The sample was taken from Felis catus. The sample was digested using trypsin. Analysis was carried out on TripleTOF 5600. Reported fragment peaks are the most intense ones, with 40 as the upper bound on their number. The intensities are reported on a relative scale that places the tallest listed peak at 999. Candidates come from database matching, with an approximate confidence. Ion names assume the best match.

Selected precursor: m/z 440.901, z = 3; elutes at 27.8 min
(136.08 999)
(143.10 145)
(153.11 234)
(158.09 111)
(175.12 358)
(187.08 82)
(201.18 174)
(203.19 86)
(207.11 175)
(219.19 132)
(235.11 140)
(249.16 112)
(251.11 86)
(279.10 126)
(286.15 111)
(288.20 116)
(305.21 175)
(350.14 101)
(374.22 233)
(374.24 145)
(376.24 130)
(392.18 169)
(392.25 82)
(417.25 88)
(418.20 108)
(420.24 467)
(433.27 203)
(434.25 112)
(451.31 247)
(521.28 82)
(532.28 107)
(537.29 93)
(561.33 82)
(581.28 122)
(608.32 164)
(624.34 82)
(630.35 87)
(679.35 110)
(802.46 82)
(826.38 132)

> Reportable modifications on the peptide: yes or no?
Yes, this peptide has an iTRAQ 8-plex tag on the N-terminus.

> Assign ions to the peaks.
{"175.12": "y(1)+", "288.20": "y(2)+", "417.25": "y(3)+", "532.28": "y(4)+", "679.35": "y(5)+", "392.25": "b(1)+", "158.09": "y(1)-NH3+", "537.29": "b(2)-H2O+", "624.34": "b(3)-H2O+", "350.14": "int(SFD)", "136.08": "immonium Y"}

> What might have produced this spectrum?
  (+304.21)-SYSFDEIR | highly likely, 90%